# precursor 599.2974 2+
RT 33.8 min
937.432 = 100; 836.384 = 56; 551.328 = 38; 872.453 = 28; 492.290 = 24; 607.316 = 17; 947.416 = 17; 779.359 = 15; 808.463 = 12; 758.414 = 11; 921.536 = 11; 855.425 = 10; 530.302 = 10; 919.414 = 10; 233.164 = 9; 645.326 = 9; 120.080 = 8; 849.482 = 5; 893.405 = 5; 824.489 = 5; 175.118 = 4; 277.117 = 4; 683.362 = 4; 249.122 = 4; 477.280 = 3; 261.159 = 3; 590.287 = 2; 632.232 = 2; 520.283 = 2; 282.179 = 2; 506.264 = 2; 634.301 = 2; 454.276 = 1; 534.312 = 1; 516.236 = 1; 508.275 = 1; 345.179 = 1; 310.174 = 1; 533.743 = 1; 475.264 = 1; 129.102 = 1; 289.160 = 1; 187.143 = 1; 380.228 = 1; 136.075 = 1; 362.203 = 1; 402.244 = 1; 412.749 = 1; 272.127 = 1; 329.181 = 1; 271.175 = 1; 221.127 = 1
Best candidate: LFTGGDDGFLR
Certainty: 0.99
Modified residues: none | Molecular formula: C54H80N14O17 | Calculated mass: 1196.5826 Da | Precursor mass error: -2.0 ppm | Backbone bonds with an ion: 6 of 10 | Source protein: Uncharacterized protein (PPAR00522_LOCUS14485, A0A7S0VCA6) | Position in protein: 150-160 | Measured neutral mass: 1196.580 Da
Annotation:
ion	m/z
y1	175.118
y4	492.290
y5	607.316
y7	779.359
y8	836.384
y9	937.432
b2	261.159
b3	362.203
y2-NH3	271.175
y4-NH3	475.264
y9-H2O	919.414
y10-H2O++	533.743
a2	233.164
precursor-H2O++	590.287
int. FT-CO	221.127
int. FT	249.122
Imm-F	120.080

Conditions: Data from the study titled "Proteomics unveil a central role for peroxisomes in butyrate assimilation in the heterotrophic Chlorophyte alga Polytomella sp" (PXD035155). Taxon: Polytomella sp. SAG 198.80. Protein cleavage by trypsin. Recorded on Q Exactive HF.